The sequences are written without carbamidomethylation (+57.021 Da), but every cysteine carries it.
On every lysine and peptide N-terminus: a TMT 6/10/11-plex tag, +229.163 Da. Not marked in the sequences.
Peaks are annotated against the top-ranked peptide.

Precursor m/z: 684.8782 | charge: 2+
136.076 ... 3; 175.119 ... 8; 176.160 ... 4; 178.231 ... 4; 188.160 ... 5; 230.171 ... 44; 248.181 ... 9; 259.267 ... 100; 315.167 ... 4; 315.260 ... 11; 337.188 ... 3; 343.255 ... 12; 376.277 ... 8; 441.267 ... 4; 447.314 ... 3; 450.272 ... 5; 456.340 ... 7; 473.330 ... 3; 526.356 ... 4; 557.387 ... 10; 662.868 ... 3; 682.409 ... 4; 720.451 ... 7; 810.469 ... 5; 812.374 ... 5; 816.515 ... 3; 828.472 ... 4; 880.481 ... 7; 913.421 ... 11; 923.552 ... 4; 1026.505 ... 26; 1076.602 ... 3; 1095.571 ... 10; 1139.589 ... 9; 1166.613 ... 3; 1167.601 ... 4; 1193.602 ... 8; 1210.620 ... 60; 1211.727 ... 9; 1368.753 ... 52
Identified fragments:
immonium Y	136.08
y1	175.12
intact tag	230.17
int TGGV	315.17
a1	315.26
b1	343.26
b2	456.34
b3	557.39
b4	720.45
y7	812.37
b5	880.48
y8	913.42
y9	1026.51
b8	1095.57
precursor	1368.75
Top candidate: ILTYCTGGVR
Match confidence: 0.99
Molecular formula: C57[13C]4H102N15[15N]O17S
Monoisotopic mass: 1367.7434 Da
Mass error: -1.1 ppm
Bond coverage: 7 of 9
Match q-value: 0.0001
Protein match: tRNA uridine(34) hydroxylase (trhO, O31457)
Organism: Bacillus subtilis
Neutral mass: 1367.742 Da
Residues whose order the peaks leave open: T6-G8

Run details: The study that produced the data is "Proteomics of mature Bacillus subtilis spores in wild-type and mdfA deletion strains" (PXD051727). Source species: Bacillus subtilis PY79. Recorded for this sample: strain: PY79; material: mature spores; extract: high pH reversed-phase peptide fraction; fraction: 6. Digestion of the proteins employed trypsin. Acquired on Orbitrap Fusion.